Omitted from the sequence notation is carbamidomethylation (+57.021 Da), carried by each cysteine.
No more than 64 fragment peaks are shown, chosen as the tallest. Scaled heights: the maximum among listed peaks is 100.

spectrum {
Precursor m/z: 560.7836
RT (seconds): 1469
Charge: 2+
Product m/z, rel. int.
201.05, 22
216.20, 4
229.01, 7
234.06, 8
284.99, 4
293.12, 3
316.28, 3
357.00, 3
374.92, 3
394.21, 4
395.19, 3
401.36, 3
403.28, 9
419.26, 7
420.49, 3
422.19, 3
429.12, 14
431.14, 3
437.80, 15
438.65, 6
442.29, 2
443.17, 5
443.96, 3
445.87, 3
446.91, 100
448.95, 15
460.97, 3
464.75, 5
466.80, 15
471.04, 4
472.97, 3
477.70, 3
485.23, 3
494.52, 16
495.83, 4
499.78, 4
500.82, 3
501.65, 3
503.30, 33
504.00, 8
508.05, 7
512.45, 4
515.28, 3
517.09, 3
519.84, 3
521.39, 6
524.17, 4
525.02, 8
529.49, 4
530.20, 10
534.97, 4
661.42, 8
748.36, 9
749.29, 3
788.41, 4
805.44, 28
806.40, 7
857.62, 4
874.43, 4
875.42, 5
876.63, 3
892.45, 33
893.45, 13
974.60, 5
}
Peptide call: DLSGSNQGKSK (firm, 99%)
Formula: C44H77N15O19 | Precursor mass error: +0.6 ppm | Cleavages seen: 8 of 10 | Protein: Uncharacterized ABC transporter ATP-binding protein C29A3.09c (SPBC29A3.09c, O59672) | Protein positions: 171-181 | Organism: Schizosaccharomyces pombe
Marked peaks: y2 (234.06); y4 (419.26); y6 (661.42); y7 (748.36); y8 (805.44); y8^2 (403.28); y9 (892.45); y9^2 (446.91); y10^2 (503.30); b3 (316.28); b10 (974.60); y2-H2O (216.20); y5-NH3 (530.20); y8-NH3 (788.41); y9-H2O (874.43); y9-NH3 (875.42); y9-H2O^2 (437.80); y10-H2O^2 (494.52); b5-H2O (442.29); a2 (201.05); y7 isotope (749.29); y8 isotope (806.40); y9 isotope (893.45)

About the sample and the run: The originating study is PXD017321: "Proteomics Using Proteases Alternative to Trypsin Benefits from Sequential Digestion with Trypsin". The biological material was derived from Schizosaccharomyces pombe OY26. Recorded for this sample: strain: oy26; material: whole cell lysate; extract: in-gel digest with AspN. Digest: Asp-N. Precursors were fragmented using CID; instrument: LTQ Orbitrap Elite. Fragment masses are of low resolution, good to about 0.5 m/z.